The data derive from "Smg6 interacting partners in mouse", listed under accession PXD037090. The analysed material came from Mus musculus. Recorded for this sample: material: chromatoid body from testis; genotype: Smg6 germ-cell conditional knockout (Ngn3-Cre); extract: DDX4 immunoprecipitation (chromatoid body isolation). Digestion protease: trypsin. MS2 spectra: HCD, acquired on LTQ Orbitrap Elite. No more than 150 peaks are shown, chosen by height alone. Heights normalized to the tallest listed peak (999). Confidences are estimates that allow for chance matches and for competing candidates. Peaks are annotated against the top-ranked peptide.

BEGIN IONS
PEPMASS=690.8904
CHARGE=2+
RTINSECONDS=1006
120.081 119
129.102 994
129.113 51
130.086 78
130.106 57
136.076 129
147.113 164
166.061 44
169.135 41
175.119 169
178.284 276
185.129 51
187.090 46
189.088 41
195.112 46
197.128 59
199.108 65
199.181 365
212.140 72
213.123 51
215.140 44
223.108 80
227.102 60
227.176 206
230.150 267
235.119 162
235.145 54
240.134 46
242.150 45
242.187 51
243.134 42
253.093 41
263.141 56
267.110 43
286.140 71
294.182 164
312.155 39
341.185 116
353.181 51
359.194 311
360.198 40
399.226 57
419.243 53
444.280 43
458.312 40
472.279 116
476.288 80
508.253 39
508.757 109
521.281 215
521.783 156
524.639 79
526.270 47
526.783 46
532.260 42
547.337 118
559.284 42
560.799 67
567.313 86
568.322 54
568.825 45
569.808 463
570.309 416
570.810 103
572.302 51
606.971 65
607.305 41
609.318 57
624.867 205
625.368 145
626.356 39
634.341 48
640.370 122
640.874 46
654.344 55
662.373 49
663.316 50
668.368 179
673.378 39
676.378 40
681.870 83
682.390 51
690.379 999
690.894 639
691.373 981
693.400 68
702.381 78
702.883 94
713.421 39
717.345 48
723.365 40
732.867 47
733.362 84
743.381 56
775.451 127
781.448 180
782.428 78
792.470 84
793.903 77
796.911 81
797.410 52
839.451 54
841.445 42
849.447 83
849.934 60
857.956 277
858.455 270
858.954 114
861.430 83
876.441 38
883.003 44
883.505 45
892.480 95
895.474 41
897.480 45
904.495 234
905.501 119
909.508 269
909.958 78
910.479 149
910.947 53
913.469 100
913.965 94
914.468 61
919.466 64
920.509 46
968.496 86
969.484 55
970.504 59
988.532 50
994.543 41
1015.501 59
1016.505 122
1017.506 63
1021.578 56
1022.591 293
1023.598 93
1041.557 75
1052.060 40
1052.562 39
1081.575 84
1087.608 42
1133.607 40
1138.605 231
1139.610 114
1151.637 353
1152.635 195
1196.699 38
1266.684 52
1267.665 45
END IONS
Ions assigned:
120.081,immonium F
129.102,y1-H2O
130.086,y1-NH3
130.106,y1-H2O iso1
147.113,y1
212.140,b2-H2O
213.123,b2-NH3
230.150,b2
294.182,y2
341.185,b3-H2O
359.194,b3
360.198,b3 iso1
399.226,b7-NH3++
444.280,a4
472.279,b4
567.313,y5
640.370,y11++
640.874,y11++ iso1
668.368,y6
690.894,parent++
713.421,b6
781.448,y7
892.480,y8-NH3
909.508,y8
988.532,b9
1022.591,y9
1023.598,y9 iso1
1087.608,b10
1151.637,y10
1152.635,y10 iso1
Proposed peptide: TKEIQITSSVFK
Match probability: 99%
Chemical formula: C62H105N15O20
Calculated mass: 1379.7660 Da
Precursor mass error: +0.2 ppm
Matched intensity: 30%
Source protein: Cilia- and flagella-associated protein 300 (Cfap300, Q8CC70)
Residues: 210-221
Stretches of unproven order: none